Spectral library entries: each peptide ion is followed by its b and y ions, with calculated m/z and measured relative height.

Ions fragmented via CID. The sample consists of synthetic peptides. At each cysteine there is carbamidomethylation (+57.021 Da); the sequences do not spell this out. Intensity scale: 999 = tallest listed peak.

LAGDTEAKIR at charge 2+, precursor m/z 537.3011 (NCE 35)
175.119: 63 <y1>
185.128: 110 <b2>
242.150: 29 <b3>
288.203: 90 <y2>
308.692: 8 <y5^2>
357.177: 139 <b4>
359.216: 144 <y6^2>
393.703: 1 <b8^2>
416.298: 183 <y3>
416.730: 183 <y7^2>
445.241: 934 <y8^2>
450.245: 8 <b9^2>
458.225: 47 <b5>
480.759: 999 <y9^2>
487.335: 300 <y4>
587.267: 56 <b6>
616.378: 209 <y5>
658.304: 28 <b7>
717.425: 399 <y6>
786.399: 35 <b8>
832.452: 80 <y7>
889.474: 560 <y8>
899.483: 97 <b9>
960.511: 68 <y9>

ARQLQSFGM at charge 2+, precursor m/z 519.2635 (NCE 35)
150.058: 119 <y1>
207.080: 397 <y2>
228.146: 44 <b2>
235.148: 85 <b4^2>
299.177: 18 <b5^2>
342.693: 32 <b6^2>
354.148: 219 <y3>
356.204: 49 <b3>
416.227: 159 <b7^2>
441.180: 674 <y4>
444.738: 999 <b8^2>
469.288: 388 <b4>
569.239: 176 <y5>
597.347: 986 <b5>
682.323: 49 <y6>
684.379: 236 <b6>
810.381: 127 <y7>
831.447: 759 <b7>
888.469: 856 <b8>

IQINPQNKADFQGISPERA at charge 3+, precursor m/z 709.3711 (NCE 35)
242.150: 181 <b2>
246.156: 38 <y2>
280.145: 9 <y5^2>
336.687: 25 <y6^2>
355.234: 93 <b3>
365.198: 18 <y7^2>
375.199: 32 <y3>
429.227: 105 <y8^2>
468.767: 99 <b8^2>
469.277: 194 <b4>
472.251: 438 <y4>
504.285: 69 <b9^2>
559.283: 999 <y5>
560.275: 307 <y10^2>
566.330: 92 <b5>
635.333: 311 <b11^2>
659.841: 226 <y12^2>
672.367: 559 <y6>
694.388: 643 <b6>
699.362: 233 <b12^2>
716.863: 125 <y13^2>
727.873: 123 <b13^2>
729.389: 745 <y7>
784.415: 649 <b14^2>
808.431: 300 <b7>
829.418: 557 <y15^2>
857.448: 296 <y8>
876.457: 81 <b16^2>
886.440: 532 <y16^2>
936.526: 158 <b8>
942.982: 932 <y17^2>
1004.516: 161 <y9>
1007.563: 166 <b9>
1119.543: 84 <y10>
1122.590: 118 <b10>
1190.580: 74 <y11>
1269.659: 46 <b11>
1318.675: 8 <y12>

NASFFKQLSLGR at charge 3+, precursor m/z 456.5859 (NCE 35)
173.116: 12 <y3^2>
175.119: 17 <y1>
186.087: 161 <b2>
216.632: 21 <y4^2>
232.140: 74 <y2>
273.119: 41 <b3>
273.174: 41 <y5^2>
337.203: 41 <y6^2>
345.224: 111 <y3>
348.179: 12 <b6^2>
401.251: 67 <y7^2>
412.208: 97 <b7^2>
420.188: 48 <b4>
432.257: 290 <y4>
468.751: 77 <b8^2>
474.785: 189 <y8^2>
512.267: 92 <b9^2>
545.341: 100 <y5>
548.319: 299 <y9^2>
567.256: 45 <b5>
568.809: 49 <b10^2>
591.835: 999 <y10^2>
597.319: 20 <b11^2>
627.354: 136 <y11^2>
673.399: 20 <y6>
695.351: 30 <b6>
801.494: 12 <y7>
823.410: 48 <b7>
936.494: 7 <b8>
948.562: 3 <y8>
1023.526: 2 <b9>

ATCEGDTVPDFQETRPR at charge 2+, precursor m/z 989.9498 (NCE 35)
333.123: 6 <b3>
428.273: 12 <y3>
462.165: 58 <b4>
519.187: 9 <b5>
524.762: 3 <y8^2>
529.320: 132 <y4>
573.289: 192 <y9^2>
622.823: 43 <y10^2>
634.214: 50 <b6>
658.363: 21 <y5>
673.347: 999 <y11^2>
730.860: 27 <y12^2>
735.261: 39 <b7>
759.371: 229 <y13^2>
786.422: 24 <y6>
823.892: 29 <y14^2>
834.330: 126 <b8>
854.368: 1 <b15^2>
903.907: 43 <y15^2>
931.383: 2 <b9>
933.490: 879 <y7>
954.431: 21 <y16^2>
1046.410: 34 <b10>
1048.517: 14 <y8>
1145.570: 232 <y9>
1193.478: 5 <b11>
1244.638: 16 <y10>
1321.536: 3 <b12>
1345.686: 51 <y11>
1450.579: 20 <b13>
1460.713: 4 <y12>
1517.734: 5 <y13>
1551.627: 1 <b14>
1646.777: 1 <y14>
1707.728: 38 <b15>
1804.781: 10 <b16>
1806.807: 1 <y15>

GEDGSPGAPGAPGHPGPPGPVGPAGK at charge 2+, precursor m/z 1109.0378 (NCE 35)
372.224: 25 <y4>
429.246: 40 <y5>
594.257: 50 <b14^2>
625.367: 43 <y7>
671.263: 112 <b8>
671.295: 112 <b16^2>
725.383: 38 <y17^2>
773.910: 332 <y18^2>
845.384: 80 <b20^2>
876.494: 192 <y10>
886.466: 474 <y21^2>
896.374: 150 <b11>
923.429: 27 <b22^2>
929.982: 118 <y22^2>
933.515: 46 <y11>
958.492: 302 <y23^2>
1016.006: 27 <y24^2>
1030.568: 959 <y12>
1035.985: 19 <b25^2>
1167.627: 13 <y13>
1187.508: 439 <b14>
1224.648: 19 <y14>
1284.560: 22 <b15>
1321.701: 722 <y15>
1341.582: 74 <b16>
1438.635: 12 <b17>
1535.687: 17 <b18>
1546.812: 999 <y18>
1592.709: 22 <b19>
1788.830: 17 <b21>
1845.851: 32 <b22>